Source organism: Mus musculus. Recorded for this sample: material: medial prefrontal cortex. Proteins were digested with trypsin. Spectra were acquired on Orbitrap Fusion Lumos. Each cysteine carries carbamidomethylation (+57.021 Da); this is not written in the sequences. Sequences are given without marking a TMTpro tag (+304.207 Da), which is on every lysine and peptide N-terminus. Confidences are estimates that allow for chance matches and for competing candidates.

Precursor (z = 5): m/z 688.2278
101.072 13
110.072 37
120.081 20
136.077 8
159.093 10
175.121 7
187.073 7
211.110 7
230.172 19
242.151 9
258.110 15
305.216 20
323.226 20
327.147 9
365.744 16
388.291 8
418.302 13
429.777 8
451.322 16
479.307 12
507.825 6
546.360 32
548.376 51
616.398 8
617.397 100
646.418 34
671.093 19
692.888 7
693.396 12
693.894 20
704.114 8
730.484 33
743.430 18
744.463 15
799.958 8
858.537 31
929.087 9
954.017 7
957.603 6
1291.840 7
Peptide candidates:
1) LGAALQVGEALVWTKPVKDPK 99%
Molecular formula: C135[13C]28H270N30[15N]8O40
Monoisotopic mass: 3436.0964 Da
Backbone bonds with an ion: 11 of 20
Protein: BBSome complex member BBS4 (Bbs4, Q8C1Z7)
Precursor neutral mass: 3436.103 Da
Residues whose order the peaks leave open: G2-A3, G8-L11, W13-K15, P16-D19
Matched peaks:
imm. Q 101.072
imm. W 159.093
internal-GE 187.073
internal-LQ 242.151
internal-GEA 258.110
intact tag 305.216
b1 418.302
y1 451.322
b3 546.360
y2 548.376
b4 617.397
y6^2+ 646.418
y9^3+ 671.093
y10^3+ 704.114
b5 730.484
internal-PVKD 744.463
b6 858.537
b7 957.603
y6 1291.840